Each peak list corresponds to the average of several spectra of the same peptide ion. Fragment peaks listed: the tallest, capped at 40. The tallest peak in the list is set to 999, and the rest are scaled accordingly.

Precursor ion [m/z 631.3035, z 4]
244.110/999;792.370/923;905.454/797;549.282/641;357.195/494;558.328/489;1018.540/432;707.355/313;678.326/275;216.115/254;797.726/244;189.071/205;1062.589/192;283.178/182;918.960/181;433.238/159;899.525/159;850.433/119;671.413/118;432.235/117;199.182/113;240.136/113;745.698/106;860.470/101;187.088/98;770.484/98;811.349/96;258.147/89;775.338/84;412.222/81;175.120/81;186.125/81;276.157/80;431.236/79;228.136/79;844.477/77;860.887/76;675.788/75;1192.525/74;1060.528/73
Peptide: MGVDPWHNWEAHYEVLPGKEK (very strong, 99%)
Mods: none
Chemical formula: C116H164N30O32S
Theoretical neutral mass: 2521.1849 Da
Share of listed intensity explained: 30%
Order taken from the database: P5-W6, N8-H12, P17-K19, E20-K21
Matched peaks: 276.16 y2 +EK, 558.33 y5 +PGK, 671.41 y6 +L, 770.48 y7 +V, 899.53 y8 +E, 1062.59 y9 +Y, 850.43 y14^2+, 918.96 y15^2+ +H, 1060.53 y17^2+ +PW, 707.36 y17^3+, 745.70 y18^3+ +D, 797.73 y20^3+ +GV, 189.07 b2 +MG, 258.15 y2-H2O, 283.18 internal PGK, 412.22 internal PGKE

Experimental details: The biological material was derived from Escherichia coli. Tandem mass spectra were obtained by HCD.